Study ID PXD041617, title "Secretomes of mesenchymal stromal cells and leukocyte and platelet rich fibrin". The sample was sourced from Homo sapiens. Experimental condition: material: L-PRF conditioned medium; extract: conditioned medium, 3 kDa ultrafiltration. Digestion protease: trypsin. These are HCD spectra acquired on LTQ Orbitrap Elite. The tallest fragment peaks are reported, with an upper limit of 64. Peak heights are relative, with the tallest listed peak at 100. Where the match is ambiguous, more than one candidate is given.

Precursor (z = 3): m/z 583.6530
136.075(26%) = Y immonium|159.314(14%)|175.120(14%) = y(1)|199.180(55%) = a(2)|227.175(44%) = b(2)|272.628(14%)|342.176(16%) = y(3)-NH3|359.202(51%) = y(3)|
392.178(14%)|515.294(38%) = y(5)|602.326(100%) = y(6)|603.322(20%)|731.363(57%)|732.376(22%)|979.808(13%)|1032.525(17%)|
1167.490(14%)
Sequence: LIYYTSRLHSGVPSR
Certainty: good, 90%
Alternatives: none
Mods: none
Chemical formula: C79H125N23O22
Error: +0.1 ppm
Intensity explained: 65%
Backbone bonds with an ion: 5 of 14
Peptide ends: one end was not made by the enzyme
Residues the ladder does not order: Y3-H9, G11-V12, P13-S14